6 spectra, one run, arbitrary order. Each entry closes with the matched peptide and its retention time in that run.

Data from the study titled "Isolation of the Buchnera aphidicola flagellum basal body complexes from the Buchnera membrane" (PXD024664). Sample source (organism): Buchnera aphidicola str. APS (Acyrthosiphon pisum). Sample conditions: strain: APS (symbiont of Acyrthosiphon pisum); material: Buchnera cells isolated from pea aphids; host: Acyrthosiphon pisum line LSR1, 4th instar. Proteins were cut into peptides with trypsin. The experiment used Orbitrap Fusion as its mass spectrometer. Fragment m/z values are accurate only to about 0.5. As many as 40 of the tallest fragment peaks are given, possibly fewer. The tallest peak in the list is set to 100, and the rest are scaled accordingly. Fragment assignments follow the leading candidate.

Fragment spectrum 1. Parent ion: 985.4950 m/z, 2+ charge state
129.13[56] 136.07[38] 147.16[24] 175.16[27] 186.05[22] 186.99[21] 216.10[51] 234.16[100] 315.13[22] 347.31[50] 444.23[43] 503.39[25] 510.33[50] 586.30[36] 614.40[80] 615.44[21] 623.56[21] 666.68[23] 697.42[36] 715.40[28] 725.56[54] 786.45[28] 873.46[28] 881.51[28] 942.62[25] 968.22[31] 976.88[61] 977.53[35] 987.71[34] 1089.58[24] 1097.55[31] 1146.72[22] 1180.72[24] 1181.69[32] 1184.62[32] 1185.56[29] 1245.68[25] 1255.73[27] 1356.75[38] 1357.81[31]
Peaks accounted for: 129.13 is y1-H2O+, 136.07 is immonium Y, 147.16 is y1+, 186.05 is b2+, 234.16 is y2+, 315.13 is b3+, 347.31 is y3+, 444.23 is b4+, 510.33 is y4+, 614.40 is b6+, 615.44 is b6+ isotope, 623.56 is b13++, 697.42 is b7-H2O+, 715.40 is b7+, 725.56 is y6+, 786.45 is b8+, 873.46 is b9+, 881.51 is y8+, 942.62 is b10-H2O+, 976.88 is p-H2O++, 1089.58 is b11+, 1097.55 is y10+, 1146.72 is b12+, 1184.62 is y11+, 1185.56 is y11+ isotope, 1245.68 is b13+, 1255.73 is y12+, 1356.75 is y13+, 1357.81 is y13+ isotope
Top hit: KGEEGITASSEGVSQYLSK
Conf.: strong, 90%
Retention time: 28.4 min

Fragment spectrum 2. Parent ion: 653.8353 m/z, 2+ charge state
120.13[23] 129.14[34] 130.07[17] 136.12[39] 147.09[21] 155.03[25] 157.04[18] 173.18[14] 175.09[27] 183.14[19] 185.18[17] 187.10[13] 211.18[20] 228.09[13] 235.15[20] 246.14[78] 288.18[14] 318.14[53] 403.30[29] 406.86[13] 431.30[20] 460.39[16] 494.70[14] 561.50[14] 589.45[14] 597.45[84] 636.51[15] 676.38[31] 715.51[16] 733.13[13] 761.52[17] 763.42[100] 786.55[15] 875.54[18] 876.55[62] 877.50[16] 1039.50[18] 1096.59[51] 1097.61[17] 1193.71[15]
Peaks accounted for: 136.12 is immonium Y, 175.09 is y1+, 183.14 is a2+, 211.18 is b2+, 246.14 is y2+, 403.30 is a4+, 431.30 is b4+, 460.39 is y4+, 589.45 is y5+, 597.45 is y11++, 676.38 is y6+, 763.42 is y7+, 876.55 is y8+, 877.50 is y8+ isotope, 1039.50 is y9+, 1096.59 is y10+, 1097.61 is y10+ isotope, 1193.71 is y11+
Top hit: IPGYISSEVDAR
Conf.: very strong, 99%
Retention time: 28.1 min

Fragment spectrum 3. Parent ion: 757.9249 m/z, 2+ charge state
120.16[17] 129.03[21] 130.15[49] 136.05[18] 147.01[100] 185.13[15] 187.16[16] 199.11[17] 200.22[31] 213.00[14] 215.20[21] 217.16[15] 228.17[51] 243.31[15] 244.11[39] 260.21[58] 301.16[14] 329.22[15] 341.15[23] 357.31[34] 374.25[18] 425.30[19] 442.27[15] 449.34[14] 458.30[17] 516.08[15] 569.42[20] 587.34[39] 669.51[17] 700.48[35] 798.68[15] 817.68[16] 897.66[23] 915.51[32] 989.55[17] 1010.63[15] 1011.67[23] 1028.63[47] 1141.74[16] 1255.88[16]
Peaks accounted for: 129.03 is y1-H2O+, 147.01 is y1+, 213.00 is b2-H2O+, 260.21 is y2+, 374.25 is y3+, 458.30 is b8++, 569.42 is b5-H2O+, 587.34 is b5+, 700.48 is b6+, 915.51 is b8+, 1010.63 is b9-H2O+, 1011.67 is b9-NH3+, 1028.63 is b9+, 1141.74 is b10+
Top hit: TEDKIINTLINLQ
Conf.: very strong, 98%
Retention time: 44.8 min

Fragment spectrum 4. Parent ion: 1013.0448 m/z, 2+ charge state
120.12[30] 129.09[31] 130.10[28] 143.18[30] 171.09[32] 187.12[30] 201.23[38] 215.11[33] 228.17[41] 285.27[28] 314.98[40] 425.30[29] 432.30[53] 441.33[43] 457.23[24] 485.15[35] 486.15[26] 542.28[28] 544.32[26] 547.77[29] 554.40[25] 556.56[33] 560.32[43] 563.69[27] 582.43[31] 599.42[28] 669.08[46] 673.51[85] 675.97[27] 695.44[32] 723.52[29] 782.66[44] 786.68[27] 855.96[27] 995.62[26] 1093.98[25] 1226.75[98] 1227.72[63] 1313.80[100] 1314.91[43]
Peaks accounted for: 129.09 is y1-H2O+, 143.18 is a2+, 171.09 is b2+, 285.27 is b3+, 432.30 is y4+, 457.23 is a5+, 485.15 is b5+, 542.28 is y5-H2O+, 560.32 is y5+, 599.42 is b6+, 673.51 is y6+, 695.44 is b7-NH3+, 786.68 is y7+, 1226.75 is y11+, 1227.72 is y11+ isotope, 1313.80 is y12+, 1314.91 is y12+ isotope
Top hit: GINAENLSPTEIIIQGIDK
Conf.: very strong, 99%
Retention time: 47.1 min

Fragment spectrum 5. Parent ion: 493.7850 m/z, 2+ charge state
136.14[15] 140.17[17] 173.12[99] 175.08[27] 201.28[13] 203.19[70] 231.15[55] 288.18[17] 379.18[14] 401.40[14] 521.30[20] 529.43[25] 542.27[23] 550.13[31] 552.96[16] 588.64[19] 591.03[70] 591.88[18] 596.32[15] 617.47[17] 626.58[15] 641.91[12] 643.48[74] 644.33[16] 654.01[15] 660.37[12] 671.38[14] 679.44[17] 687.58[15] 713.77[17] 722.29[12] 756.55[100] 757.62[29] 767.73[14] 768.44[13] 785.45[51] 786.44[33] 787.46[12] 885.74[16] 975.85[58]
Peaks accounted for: 175.08 is y1+, 203.19 is a2+, 231.15 is b2+, 288.18 is y2+, 401.40 is y3+, 529.43 is y4+, 643.48 is y5+, 644.33 is y5+ isotope, 756.55 is y6+, 757.62 is y6+ isotope
Top hit: TEINQLLR
Conf.: very strong, 99%
Retention time: 28.3 min

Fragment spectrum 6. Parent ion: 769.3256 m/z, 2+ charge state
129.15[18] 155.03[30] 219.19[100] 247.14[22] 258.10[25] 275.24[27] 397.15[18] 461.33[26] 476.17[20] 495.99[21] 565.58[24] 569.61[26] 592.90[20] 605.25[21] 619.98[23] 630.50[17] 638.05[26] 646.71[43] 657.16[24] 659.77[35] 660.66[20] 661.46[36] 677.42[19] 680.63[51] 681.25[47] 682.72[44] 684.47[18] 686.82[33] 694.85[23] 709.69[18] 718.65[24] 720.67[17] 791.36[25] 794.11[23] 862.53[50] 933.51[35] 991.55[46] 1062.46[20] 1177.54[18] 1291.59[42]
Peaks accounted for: 129.15 is y1-H2O+, 219.19 is a2+, 247.14 is b2+, 275.24 is y2+, 461.33 is y4+, 476.17 is b4+, 646.71 is y12++, 677.42 is y6+, 791.36 is y7+, 862.53 is y8+, 991.55 is y9+, 1062.46 is y10+, 1177.54 is y11+, 1291.59 is y12+
Top hit: M(+15.99)VNDAEANSEADQK
Conf.: very strong, 99%
Retention time: 12.2 min